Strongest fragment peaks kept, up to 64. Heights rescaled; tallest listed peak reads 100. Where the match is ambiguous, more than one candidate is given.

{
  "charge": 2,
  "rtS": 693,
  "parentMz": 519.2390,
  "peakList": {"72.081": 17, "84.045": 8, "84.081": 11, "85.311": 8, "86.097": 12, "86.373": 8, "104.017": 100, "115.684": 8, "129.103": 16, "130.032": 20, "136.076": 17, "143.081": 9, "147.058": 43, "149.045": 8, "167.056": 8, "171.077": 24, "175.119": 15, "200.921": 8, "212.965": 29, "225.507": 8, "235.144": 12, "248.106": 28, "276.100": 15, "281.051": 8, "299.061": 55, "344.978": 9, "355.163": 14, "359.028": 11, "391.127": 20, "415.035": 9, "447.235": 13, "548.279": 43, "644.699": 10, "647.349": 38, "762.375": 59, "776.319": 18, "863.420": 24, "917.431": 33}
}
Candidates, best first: {"C(+71.04)TDVTNASR": "99%"}
Chemical formula: C39H68N14O17S; Calculated monoisotopic mass: 1036.4608 Da; Precursor mass error: +2.6 ppm; Explained intensity: 42%; Cleavages seen: 7 of 8; Observed mass: 1036.463 Da; Residues the ladder does not order: N6-A7
Fragment ions: 72.081 -> immonium V | 147.058 -> a1 | 175.119 -> y1 | 248.106 -> a2 | 276.100 -> b2 | 391.127 -> b3 | 447.235 -> y4 | 548.279 -> y5 | 647.349 -> y6 | 762.375 -> y7 | 776.319 -> b7 | 863.420 -> y8

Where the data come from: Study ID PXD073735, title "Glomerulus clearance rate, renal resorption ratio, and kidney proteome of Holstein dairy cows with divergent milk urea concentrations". The analysed material came from Bos taurus. Sample conditions: strain: German Holstein; material: kidney cortex and medulla; medium: total mixed ration, 15% crude protein. Protease for the digest: trypsin. Source instrument: Q Exactive HF.